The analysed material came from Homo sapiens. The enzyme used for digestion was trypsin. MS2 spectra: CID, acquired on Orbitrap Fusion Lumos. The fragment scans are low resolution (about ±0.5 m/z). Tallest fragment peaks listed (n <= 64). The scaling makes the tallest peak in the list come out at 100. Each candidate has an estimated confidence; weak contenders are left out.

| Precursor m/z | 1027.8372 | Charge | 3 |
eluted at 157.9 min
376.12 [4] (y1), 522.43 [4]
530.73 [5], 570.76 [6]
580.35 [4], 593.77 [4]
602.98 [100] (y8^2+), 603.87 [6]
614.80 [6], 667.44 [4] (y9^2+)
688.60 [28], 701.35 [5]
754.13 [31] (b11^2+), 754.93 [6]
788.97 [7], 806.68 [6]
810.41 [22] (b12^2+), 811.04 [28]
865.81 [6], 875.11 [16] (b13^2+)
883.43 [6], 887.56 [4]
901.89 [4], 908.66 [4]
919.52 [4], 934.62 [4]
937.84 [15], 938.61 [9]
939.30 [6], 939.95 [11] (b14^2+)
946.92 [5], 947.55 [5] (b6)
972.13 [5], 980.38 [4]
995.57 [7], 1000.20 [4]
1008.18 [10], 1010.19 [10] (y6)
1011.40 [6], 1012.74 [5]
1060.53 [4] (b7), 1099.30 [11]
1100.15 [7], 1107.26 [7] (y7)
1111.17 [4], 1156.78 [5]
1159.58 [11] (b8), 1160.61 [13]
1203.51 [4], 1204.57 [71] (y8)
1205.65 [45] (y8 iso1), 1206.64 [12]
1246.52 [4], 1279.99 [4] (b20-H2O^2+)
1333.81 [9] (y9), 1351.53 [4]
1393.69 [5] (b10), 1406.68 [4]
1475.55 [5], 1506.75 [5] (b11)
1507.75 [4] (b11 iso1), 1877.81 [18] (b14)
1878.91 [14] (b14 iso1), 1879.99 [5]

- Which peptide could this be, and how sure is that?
  (+229.16)-AEC(+57.02)LEDLVSFIIEEPPQDM(+15.99)DEK(+229.16)
Conf.: 0.99
Next best: none

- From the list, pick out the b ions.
  b6, b7, b8, b10, b11, b12, b13 and b14.